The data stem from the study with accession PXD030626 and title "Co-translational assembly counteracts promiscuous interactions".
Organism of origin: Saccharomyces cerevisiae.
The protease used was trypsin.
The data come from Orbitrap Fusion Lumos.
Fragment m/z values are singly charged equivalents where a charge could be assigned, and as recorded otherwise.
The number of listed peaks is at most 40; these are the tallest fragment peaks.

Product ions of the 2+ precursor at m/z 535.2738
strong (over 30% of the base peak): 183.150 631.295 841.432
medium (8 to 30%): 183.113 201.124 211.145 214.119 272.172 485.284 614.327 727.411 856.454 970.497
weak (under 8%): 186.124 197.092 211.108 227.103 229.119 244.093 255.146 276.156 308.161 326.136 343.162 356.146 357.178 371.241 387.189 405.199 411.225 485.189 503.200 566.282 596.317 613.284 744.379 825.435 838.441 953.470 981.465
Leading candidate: EVPIPEEEK (99%)
Modified residues: none
Calculated monoisotopic mass: 1068.5339 Da
Bond coverage: 5 of 8
Precursor neutral mass: 1068.533 Da
Peak identities: 183.150 is int PI-CO | 201.124 is a2 | 211.108 is b2-H2O | 211.145 is int PI | 227.103 is int PE | 229.119 is b2 | 276.156 is y2 | 308.161 is b3-H2O | 356.146 is int PEE | 387.189 is y3-H2O | 405.199 is y3 | 485.189 is int PEEE | 566.282 is int PIPEE | 613.284 is y5-H2O | 631.295 is y5 | 744.379 is y6 | 841.432 is y7